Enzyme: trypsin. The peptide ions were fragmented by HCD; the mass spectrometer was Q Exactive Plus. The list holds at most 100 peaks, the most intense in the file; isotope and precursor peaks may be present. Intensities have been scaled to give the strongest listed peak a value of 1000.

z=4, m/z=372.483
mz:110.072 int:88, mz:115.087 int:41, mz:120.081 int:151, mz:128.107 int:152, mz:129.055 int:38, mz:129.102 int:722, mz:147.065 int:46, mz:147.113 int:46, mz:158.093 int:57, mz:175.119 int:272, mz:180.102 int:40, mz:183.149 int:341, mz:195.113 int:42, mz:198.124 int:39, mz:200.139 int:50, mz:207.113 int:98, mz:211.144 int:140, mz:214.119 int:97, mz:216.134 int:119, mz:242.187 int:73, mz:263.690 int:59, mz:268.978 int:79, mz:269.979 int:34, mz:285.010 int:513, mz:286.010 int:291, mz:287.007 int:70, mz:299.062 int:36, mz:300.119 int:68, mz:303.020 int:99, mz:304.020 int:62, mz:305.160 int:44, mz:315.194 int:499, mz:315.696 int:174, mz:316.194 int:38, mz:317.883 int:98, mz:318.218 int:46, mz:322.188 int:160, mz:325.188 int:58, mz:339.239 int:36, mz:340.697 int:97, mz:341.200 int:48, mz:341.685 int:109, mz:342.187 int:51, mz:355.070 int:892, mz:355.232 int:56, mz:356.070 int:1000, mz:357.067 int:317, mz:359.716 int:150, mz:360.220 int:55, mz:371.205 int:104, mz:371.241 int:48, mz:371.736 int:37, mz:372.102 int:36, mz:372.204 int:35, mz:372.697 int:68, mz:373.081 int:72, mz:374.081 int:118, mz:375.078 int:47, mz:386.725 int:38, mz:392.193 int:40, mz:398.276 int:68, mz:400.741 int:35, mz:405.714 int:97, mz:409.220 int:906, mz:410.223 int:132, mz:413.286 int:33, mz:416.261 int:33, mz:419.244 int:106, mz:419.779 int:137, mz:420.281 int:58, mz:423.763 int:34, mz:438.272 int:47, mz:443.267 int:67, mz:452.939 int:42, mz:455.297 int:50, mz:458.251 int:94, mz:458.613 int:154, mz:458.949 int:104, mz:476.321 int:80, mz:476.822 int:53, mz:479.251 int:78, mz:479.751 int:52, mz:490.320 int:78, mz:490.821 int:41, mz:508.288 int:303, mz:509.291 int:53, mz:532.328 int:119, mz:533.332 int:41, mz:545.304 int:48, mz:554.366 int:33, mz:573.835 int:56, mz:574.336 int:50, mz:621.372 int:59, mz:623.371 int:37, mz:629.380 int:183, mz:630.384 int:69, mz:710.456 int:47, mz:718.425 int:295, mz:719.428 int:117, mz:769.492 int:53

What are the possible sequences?
IKVNVSKPIVSFR 99%

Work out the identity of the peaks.
Imm-F	120.08
y1-NH3	158.09
y1	175.12
b2	242.19
y2-NH3	305.16
y2	322.19
internal-KPI	339.24
y6++	359.72
y6++ M+1	360.22
y3-NH3	392.19
y3	409.22
y3 M+1	410.22
y7++	423.76
b12+++	438.27
b4	455.30
y12+++	458.61
y12+++ M+1	458.95
b9++	490.32
b9++ M+1	490.82
y4	508.29
y4 M+1	509.29
b5	554.37
y10++	573.84
y10++ M+1	574.34
y5	621.37
y11++	623.37
y6	718.43
y6 M+1	719.43
b7	769.49

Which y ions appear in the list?
y1, y2, y3, y4, y5, y6, y7, y10, y11 and y12.